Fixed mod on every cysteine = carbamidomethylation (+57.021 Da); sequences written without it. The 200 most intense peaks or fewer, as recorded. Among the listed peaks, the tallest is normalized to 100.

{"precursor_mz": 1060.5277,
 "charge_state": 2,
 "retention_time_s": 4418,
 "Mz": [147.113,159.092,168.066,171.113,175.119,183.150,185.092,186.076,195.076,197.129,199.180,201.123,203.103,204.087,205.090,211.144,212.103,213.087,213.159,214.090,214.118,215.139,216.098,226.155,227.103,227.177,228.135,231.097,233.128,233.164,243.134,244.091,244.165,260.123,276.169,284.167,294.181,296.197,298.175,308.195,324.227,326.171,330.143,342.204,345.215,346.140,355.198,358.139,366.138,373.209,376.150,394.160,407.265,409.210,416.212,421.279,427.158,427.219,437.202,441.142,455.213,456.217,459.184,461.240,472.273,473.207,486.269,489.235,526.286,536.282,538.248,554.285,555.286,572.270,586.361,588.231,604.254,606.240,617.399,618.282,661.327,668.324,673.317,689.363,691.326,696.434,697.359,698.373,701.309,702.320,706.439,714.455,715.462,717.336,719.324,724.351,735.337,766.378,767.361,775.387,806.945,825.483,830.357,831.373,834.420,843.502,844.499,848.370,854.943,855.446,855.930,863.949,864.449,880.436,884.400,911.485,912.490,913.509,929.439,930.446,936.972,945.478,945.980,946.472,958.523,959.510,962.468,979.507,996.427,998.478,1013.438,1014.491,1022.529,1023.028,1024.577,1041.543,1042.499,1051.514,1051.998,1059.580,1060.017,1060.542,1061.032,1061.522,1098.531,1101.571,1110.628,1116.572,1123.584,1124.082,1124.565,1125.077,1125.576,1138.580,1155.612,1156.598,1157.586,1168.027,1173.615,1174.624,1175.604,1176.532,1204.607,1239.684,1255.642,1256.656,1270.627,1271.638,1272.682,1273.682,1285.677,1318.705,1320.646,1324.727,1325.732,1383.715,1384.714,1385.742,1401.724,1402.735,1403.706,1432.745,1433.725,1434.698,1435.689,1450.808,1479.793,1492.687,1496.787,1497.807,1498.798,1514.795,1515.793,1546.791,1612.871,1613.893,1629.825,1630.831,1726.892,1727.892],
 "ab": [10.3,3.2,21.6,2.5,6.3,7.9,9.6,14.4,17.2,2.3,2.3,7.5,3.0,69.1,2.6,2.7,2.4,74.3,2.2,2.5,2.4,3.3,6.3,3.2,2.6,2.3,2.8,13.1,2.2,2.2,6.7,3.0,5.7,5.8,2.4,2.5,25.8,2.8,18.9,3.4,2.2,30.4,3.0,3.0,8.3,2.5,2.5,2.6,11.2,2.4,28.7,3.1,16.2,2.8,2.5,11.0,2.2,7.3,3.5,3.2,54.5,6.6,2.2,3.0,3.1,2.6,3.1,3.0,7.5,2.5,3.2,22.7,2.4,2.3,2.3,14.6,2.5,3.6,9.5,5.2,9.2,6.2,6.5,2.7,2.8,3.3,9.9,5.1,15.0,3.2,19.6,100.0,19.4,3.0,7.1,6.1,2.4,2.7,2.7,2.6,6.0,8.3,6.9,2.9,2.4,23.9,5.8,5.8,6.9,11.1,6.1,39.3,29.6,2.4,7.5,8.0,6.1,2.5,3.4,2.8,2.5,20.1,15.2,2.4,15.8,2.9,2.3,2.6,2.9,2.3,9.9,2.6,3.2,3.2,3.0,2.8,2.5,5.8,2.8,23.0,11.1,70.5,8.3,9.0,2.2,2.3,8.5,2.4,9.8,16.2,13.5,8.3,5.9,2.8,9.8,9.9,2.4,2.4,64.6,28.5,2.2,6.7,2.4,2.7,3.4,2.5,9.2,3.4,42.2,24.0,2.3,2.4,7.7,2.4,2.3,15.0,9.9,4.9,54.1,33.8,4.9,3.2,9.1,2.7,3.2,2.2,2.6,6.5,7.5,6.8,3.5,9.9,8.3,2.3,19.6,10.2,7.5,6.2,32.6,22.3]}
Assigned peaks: y(1) (147.113) | PL-CO internal (183.150) | LL-CO internal (199.180) | a(2) (203.103) | PL internal (211.144) | b(2)-H2O (213.087) | b(2)-H2O iso1 (214.090) | VN internal (214.118) | IE-CO internal (215.139) | NT internal (216.098) | EP internal (227.103) | LL internal (227.177) | b(2) (231.097) | IE internal (243.134) | y(2)-H2O (276.169) | y(2) (294.181) | PPL internal (308.195) | PLL internal (324.227) | PDI internal (326.171) | IEV internal (342.204) | b(3)-H2O (376.150) | b(3) (394.160) | y(3) (407.265) | PPLL internal (421.279) | PDIE internal (455.213) | PDIE internal iso1 (456.217) | b(4)-H2O (473.207) | YPDI internal (489.235) | PDIEV internal (554.285) | PDIEV internal iso1 (555.286) | b(5)-H2O (588.231) | b(5) (606.240) | y(5) (617.399) | PDIEVN internal (668.324) | a(6) (691.326) | b(6)-H2O (701.309) | y(6) (714.455) | y(6) iso1 (715.462) | b(6) (719.324) | y(7)-H2O (825.483) | b(7)-H2O (830.357) | y(7) (843.502) | y(7) iso1 (844.499) | b(7) (848.370) | y(15)-H2O++ (854.943) | y(15)-H2O++ iso1 (855.446) | y(15)++ (863.949) | y(15)++ iso1 (864.449) | y(16)-NH3++ (936.972) | y(16)++ (945.478) | y(16)++ iso1 (945.980) | y(8) (958.523) | precursor-H2O++ (1051.514) | y(10)-H2O (1155.612) | y(10)-NH3 (1156.598) | y(10) (1173.615) | y(10) iso1 (1174.624) | y(11) (1272.682) | y(11) iso1 (1273.682) | y(12)-H2O (1383.715) | y(12)-H2O iso1 (1384.714) | y(12) (1401.724) | y(12) iso1 (1402.735) | y(13)-H2O (1496.787) | y(13) (1514.795) | y(13) iso1 (1515.793) | y(14) (1629.825) | y(14) iso1 (1630.831) | y(15) (1726.892) | y(15) iso1 (1727.892)
Rank 1: ETYPDIEVNTDEPPLLFK
Chance of being right: 99%
Modified residues: none | Chemical formula: C97H146N20O33 | Calculated mass: 2119.0361 Da | Share of listed intensity explained: 58% | Backbone bonds with an ion: 14 of 17 | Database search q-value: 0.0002 | From protein: Ubiquitin carboxyl-terminal hydrolase (PSYICH_LOCUS5605, A0A9P0CRN2) | Taxon: Psylliodes chrysocephalus | Precursor neutral mass: 2119.041 Da | Order not fixed by the main ion series: E1-T2, N9-T10, P14-L15

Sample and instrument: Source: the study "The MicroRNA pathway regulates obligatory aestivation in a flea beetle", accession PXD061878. Derived from Psylliodes chrysocephalus. The digestion used trypsin. Data were collected with HCD fragmentation on Q Exactive.